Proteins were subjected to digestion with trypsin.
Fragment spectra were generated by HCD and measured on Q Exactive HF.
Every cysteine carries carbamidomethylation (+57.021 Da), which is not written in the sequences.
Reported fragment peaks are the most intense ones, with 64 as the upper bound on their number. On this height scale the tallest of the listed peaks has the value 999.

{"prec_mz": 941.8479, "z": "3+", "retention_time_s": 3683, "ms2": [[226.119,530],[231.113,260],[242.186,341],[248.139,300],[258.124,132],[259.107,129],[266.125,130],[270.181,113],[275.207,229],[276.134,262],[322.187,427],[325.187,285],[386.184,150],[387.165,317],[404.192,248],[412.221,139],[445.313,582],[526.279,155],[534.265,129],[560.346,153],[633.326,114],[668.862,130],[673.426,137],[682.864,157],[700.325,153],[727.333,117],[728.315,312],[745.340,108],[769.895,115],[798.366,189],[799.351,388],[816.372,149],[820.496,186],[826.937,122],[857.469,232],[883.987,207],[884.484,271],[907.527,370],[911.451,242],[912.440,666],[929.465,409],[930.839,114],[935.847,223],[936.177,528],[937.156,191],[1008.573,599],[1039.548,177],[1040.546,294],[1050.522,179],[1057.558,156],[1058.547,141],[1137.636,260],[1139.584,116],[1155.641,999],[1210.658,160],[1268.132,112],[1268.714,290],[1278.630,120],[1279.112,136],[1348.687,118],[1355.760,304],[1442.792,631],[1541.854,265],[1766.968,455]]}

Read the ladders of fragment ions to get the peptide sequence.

The 3+ precursor ion, m/z 941.8479, has neutral mass 2822.522 Da.

y-ion ladder, read starting at the C-terminus, from H2O plus a proton (19.018):
y2 275.207: +256.189 = a gap consistent with K + K
y4 445.313: +170.106 = a mass that would fit A + V, or G + L/I
y5 560.346: +115.033 = D
y6 673.426: +113.080 = L/I
y7 820.496: +147.070 = F
y8 907.527: +87.031 = S
y9 1008.573: +101.046 = T
y10 1155.641: +147.068 = F
y11 1268.714: +113.073 = L/I
y12 1355.760: +87.046 = S
y13 1442.792: +87.032 = S
y14 1541.854: +99.062 = V
y16 1766.968: +225.114 = a mass that would fit P + Q
End of the y ladder to MH+: 1056.56 = an unread stretch

The b-ion series, read from the N-terminus, with a start of 1.007 (one proton):
b2 276.134: +275.127 = a mass that would fit F + Q, or K + M(+15.99)
b3 404.192: +128.058 = Q
b? 745.340: +341.148 = an unread stretch
b? 816.372: +71.032 = A
b? 929.465: +113.093 = L/I
b? 1057.558: +128.093 = K

So far the sequence reads [275.127 Da]Q[341.148 Da]ALK[225.114 Da]VSSLFTSFLD[170.106 Da][256.189 Da], with masses in place of the unread parts. Mass does not tell L from I, so L stands for either.

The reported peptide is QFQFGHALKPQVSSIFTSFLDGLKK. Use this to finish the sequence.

275.127: QF, 275.127 by calculation
341.148: FGH, 341.149 by calculation
225.114: PQ, 225.111 by calculation
170.106: GL, 170.106 by calculation
256.189: KK, 256.190 by calculation
Whole peptide: calculated 2822.512 Da, measured 2822.522.

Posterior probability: 99%
Fragment assignments:
| m/z | ion |
|---|---|
| 226.119 | int. PQ |
| 242.186 | int. LK |
| 248.139 | a2 |
| 258.124 | b2-H2O |
| 259.107 | b2-NH3 |
| 266.125 | int. GHA |
| 275.207 | y2 |
| 276.134 | b2 |
| 322.187 | int. HAL |
| 325.187 | int. PQV |
| 386.184 | b3-H2O |
| 387.165 | b3-NH3 |
| 404.192 | b3 |
| 412.221 | int. PQVS |
| 445.313 | y4 |
| 560.346 | y5 |
| 633.326 | b11-NH3(2+) |
| 673.426 | y6 |
| 682.864 | b12-NH3(2+) |
| 727.333 | b6-H2O |
| 728.315 | b6-NH3 |
| 745.340 | b6 |
| 769.895 | b14-NH3(2+) |
| 798.366 | b7-H2O |
| 799.351 | b7-NH3 |
| 816.372 | b7 |
| 820.496 | y7 |
| 883.987 | y16(2+) |
| 884.484 | y16(2+) M+1 |
| 907.527 | y8 |
| 911.451 | b8-H2O |
| 912.440 | b8-NH3 |
| 929.465 | b8 |
| 935.847 | p-H2O(3+) |
| 936.177 | p-NH3(3+) |
| 1008.573 | y9 |
| 1039.548 | b9-H2O |
| 1057.558 | b9 |
| 1137.636 | y10-H2O |
| 1155.641 | y10 |
| 1210.658 | y22(2+) |
| 1268.714 | y11 |
| 1355.760 | y12 |
| 1442.792 | y13 |
| 1541.854 | y14 |
| 1766.968 | y16 |